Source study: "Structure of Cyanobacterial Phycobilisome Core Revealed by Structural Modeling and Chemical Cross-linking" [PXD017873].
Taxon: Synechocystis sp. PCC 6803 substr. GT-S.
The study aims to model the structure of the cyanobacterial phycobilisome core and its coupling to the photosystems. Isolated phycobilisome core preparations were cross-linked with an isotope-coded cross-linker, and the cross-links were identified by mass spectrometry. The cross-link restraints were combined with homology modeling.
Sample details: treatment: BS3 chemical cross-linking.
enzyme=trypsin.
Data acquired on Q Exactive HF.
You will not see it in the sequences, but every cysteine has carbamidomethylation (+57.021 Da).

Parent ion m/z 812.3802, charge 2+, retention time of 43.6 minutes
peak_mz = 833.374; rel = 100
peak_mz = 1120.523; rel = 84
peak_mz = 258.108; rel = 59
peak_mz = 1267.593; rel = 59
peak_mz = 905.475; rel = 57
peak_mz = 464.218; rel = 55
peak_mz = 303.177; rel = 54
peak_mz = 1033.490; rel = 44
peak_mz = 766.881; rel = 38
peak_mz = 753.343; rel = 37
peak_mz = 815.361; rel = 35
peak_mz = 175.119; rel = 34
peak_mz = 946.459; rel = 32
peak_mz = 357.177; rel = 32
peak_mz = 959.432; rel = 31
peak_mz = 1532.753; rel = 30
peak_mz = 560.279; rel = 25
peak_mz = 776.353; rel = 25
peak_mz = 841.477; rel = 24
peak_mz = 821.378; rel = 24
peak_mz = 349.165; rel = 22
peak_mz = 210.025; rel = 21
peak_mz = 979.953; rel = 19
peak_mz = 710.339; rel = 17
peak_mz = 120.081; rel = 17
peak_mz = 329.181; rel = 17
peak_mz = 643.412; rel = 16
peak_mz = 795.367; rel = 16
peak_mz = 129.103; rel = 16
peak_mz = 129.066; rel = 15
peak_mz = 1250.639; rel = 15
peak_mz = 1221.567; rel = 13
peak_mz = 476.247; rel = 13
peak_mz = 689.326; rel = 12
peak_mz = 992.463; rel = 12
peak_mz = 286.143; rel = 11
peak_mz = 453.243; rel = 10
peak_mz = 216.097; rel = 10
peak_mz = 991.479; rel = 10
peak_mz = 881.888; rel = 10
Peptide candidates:
1) AGEVFSSLGSEEQQR | confident, 99%
Error: -4.8 ppm; Matched intensity: 55%; Bond coverage: 12 of 14; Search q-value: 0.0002; Protein: Slr1768 protein (slr1768, P73049); Species: Synechocystis sp.; Measured neutral mass: 1622.746 Da
Assigned peaks: 175.119 is y1; 303.177 is y2; 560.279 is y4; 689.326 is y5; 776.353 is y6; 833.374 is y7; 946.459 is y8; 1033.490 is y9; 1120.523 is y10; 1267.593 is y11; 129.066 is b2; 258.108 is b3; 357.177 is b4; 815.361 is y7-H2O; 329.181 is a4; 120.081 is imm(F)